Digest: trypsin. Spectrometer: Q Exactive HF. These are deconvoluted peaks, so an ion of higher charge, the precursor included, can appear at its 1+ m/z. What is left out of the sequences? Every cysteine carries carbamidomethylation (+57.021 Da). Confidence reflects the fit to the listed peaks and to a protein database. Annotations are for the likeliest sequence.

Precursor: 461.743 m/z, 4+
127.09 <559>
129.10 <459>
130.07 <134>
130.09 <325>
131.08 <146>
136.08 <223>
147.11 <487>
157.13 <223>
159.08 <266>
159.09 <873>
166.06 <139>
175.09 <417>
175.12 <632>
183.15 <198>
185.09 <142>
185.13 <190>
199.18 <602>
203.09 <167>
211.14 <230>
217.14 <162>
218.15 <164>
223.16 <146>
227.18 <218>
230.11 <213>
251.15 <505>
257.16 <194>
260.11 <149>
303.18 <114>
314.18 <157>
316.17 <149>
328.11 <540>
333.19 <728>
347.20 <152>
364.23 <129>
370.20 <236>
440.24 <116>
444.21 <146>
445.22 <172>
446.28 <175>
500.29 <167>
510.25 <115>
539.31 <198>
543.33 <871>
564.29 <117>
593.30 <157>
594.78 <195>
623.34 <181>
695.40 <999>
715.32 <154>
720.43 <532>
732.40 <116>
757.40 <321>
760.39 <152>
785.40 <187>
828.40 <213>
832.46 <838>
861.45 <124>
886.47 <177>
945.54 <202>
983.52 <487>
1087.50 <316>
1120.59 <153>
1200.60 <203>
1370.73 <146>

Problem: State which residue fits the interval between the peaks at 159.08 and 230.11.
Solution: Here the gap is 71.03, a match for alanine (A) with its residue mass of 71.04.

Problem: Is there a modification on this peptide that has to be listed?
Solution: Negative.

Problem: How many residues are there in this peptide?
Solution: 16 residues in total.

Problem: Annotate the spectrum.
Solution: y1 (147.11); y2 (333.19); y3 (446.28); y4 (543.33); y7 (886.47); y8 (983.52); y9 (1120.59); y11 (1370.73); b2 (159.08); b3 (230.11); b8 (861.45); b11++ (594.78); y1-H2O (129.10); y1-NH3 (130.09); y2-NH3 (316.17); a2 (131.08); int GAM (260.11); int PDD (328.11); int IHL (364.23); W immonium (159.09)

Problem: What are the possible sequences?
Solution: TGAMIHLHPDDLPLWK
Confidence: very strong

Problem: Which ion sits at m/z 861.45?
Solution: For m/z 861.45, the assignment is b8: the first 8 residues (TGAMIHLH), charge 1+.

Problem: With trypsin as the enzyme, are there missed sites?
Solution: Zero.

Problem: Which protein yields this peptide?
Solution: Polyketide biosynthesis zinc-dependent hydrolase BaeB (baeB, A0ABY3Z6X9), residues 80 to 95.